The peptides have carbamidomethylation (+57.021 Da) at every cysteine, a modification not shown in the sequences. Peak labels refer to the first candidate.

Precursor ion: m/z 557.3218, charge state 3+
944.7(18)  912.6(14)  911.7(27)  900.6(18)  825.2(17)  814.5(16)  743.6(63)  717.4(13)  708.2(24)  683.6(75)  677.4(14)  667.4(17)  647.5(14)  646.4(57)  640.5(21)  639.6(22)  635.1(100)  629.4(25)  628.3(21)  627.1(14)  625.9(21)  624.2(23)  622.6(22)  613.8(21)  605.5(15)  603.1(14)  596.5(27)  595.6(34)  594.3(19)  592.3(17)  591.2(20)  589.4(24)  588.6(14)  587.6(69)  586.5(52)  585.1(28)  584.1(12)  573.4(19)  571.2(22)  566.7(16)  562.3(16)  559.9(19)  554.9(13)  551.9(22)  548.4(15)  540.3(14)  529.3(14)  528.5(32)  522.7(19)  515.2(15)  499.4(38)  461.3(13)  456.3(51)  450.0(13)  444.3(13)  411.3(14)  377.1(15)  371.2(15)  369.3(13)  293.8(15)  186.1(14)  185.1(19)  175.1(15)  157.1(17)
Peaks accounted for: 175.1 y1; 185.1 b2; 369.3 b4; 456.3 b9++; 461.3 y4; 499.4 b15+++; 528.5 y15+++; 573.4 y11++; 589.4 y5; 605.5 b12++ or b6-NH3; 622.6 b6; 646.4 y6; 647.5 y6 13C; 708.2 y13++; 743.6 y14++; 911.7 b9; 912.6 b9 13C
Best match: SPALRPFAALGQTGKR
Conf.: 0.99
Mods: none
Theoretical neutral mass: 1668.9424 Da
Protein match: Uncharacterized protein (TGME49_244460, S8GPR1)
Location: 637-652
Organism: Toxoplasma gondii
Precursor neutral mass: 1668.944 Da

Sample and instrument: The sample under study is from Toxoplasma gondii. Digestion protease: trypsin. Instrument used: Orbitrap Eclipse. MS2 resolution: low (0.5 m/z tolerance).